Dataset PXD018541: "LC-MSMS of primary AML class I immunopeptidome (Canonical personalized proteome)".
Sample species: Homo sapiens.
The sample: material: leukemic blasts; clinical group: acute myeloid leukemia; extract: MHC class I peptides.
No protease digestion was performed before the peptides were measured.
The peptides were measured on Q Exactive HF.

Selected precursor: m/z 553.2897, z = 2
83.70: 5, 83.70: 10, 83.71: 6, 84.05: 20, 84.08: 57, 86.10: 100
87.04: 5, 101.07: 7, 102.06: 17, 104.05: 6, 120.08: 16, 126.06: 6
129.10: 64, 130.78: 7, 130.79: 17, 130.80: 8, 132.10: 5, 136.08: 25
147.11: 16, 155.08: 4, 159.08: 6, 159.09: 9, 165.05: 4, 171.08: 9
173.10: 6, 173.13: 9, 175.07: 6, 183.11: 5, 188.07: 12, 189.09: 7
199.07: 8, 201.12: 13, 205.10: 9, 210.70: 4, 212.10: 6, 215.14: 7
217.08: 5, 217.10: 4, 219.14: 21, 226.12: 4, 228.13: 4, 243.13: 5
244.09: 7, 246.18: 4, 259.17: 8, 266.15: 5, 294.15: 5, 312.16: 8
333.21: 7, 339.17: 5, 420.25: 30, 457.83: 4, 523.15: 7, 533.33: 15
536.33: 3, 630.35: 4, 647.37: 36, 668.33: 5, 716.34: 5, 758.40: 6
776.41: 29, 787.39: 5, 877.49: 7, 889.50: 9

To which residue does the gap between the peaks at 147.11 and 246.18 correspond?
The gap equals 99.07 and corresponds to valine (V), which has a residue mass of 99.07.

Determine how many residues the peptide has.
It has 10 residues.

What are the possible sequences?
  ESLENISSVK | 99%

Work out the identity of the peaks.
86.10: L/I immonium; 129.10: y1-H2O; 84.08: K-NH3 immonium; 647.37: y6; 420.25: y4; 776.41: y7; 84.05: E-H2O immonium; 102.06: a1; 147.11: y1; 533.33: y5; 889.50: y8; 199.07: b2-H2O; 312.16: b3-H2O; 189.09: a2; 333.21: y3; 758.40: y7-H2O; 668.33: b6-H2O; 217.08: b2; 630.35: y6-NH3; 246.18: y2

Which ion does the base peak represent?
The peak at m/z 86.10 is assigned to L/I immonium, which represents the immonium ion of leucine or isoleucine.

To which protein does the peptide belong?
Rab3 GTPase-activating protein catalytic subunit (RAB3GAP1, Q15042), residues 796 to 805.